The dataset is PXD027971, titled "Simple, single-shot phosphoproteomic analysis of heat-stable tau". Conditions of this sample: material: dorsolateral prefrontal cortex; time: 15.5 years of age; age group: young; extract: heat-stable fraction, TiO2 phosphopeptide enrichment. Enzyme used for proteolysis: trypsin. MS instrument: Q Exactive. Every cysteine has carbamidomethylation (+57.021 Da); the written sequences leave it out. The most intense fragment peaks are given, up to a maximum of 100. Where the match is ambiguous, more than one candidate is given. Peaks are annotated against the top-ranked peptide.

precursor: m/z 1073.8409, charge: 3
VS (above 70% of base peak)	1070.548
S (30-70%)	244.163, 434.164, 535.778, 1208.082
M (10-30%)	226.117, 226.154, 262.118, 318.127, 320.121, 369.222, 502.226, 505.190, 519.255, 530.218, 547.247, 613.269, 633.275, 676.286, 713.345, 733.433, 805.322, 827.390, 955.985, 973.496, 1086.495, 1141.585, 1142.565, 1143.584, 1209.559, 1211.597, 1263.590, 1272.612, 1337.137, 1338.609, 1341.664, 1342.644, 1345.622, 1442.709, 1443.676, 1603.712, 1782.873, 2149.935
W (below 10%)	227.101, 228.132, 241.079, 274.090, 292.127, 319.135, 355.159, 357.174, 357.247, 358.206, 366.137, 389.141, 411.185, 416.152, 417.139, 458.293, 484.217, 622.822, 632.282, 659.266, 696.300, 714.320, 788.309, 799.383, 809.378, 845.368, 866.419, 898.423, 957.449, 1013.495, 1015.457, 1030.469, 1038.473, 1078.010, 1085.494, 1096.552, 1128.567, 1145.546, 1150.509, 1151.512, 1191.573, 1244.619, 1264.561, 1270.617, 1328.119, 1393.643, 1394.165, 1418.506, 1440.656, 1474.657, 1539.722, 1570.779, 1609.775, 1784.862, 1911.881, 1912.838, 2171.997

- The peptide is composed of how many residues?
  29 residues long.

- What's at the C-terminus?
  K = lysine.

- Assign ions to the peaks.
  m/z 244.163: y2
m/z 357.247: y3
m/z 458.293: y4
m/z 973.496: y9
m/z 1070.548: y10
m/z 535.778: y10++
m/z 1141.585: y11
m/z 1270.617: y12
m/z 1341.664: y13
m/z 1442.709: y14
m/z 1782.873: y17
m/z 955.985: y18++
m/z 1013.495: y19++
m/z 1208.082: y22++
m/z 1272.612: y23++
m/z 1337.137: y24++
m/z 320.121: b3
m/z 434.164: b4
m/z 547.247: b5
m/z 676.286: b6
m/z 805.322: b7
m/z 2149.935: b19
m/z 226.154: y2-H2O
m/z 713.345: y14-NH3++
m/z 1263.590: y23-H2O++
m/z 1328.119: y24-H2O++
m/z 416.152: b4-H2O
m/z 417.139: b4-NH3
m/z 530.218: b5-NH3
m/z 659.266: b6-NH3
m/z 788.309: b7-NH3
m/z 292.127: a3
m/z 519.255: a5
m/z 227.101: internal EP
m/z 228.132: internal NI
m/z 262.118: internal FN
m/z 319.135: internal GFN
m/z 357.174: internal NIE
m/z 411.185: internal PPSE
m/z 505.190: internal PYED

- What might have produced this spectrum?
  DGFNIEEPYEDKPDKTAEAPPSEAMTLPK
Conf.: confident